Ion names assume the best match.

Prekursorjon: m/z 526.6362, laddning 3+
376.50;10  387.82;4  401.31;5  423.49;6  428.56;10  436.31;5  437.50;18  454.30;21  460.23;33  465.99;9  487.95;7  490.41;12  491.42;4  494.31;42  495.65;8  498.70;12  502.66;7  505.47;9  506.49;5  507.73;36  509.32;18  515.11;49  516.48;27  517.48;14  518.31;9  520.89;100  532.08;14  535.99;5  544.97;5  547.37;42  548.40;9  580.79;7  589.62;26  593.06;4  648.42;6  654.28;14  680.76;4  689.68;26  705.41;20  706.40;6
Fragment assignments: y1+ at 376.50; y2+ at 490.41; y3+ at 547.37; y4+ at 648.42; y5+ at 705.41; y6++ at 532.08; y7++ at 589.62; y8++ at 654.28; y9++ at 689.68; y9+++ at 460.23; b4+ at 401.31; b6++ at 437.50; b7++ at 465.99; b9++ at 544.97; b6-H2O++ at 428.56; b8++ or b5+ at 516.48; prec-H2O+++ at 520.89; y2+ iso1 at 491.42; y3+ iso1 at 548.40; y5+ iso1 at 706.40
Best match: VTAEDK(tmt)GTGNK(tmt)
Match confidence: very strong, 99%
Lower-ranked matches: -
PTMs: a TMT 6/10/11-plex tag on K6 and a TMT 6/10/11-plex tag on K11; Monoisotopic mass: 1576.8826 Da; Precursor mass error: +2.6 ppm; Share of listed intensity explained: 59%; Protein match: Endoplasmic reticulum chaperone BiP (Hspa5, P20029); Species: Mus musculus; Observed mass: 1576.887 Da

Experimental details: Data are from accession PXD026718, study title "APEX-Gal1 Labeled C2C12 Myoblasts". The sample comes from Mus musculus. Digest: trypsin. Peptides were fragmented with CID and the spectra were recorded on Orbitrap Fusion. Fragment masses are of low resolution, good to about 0.5 m/z.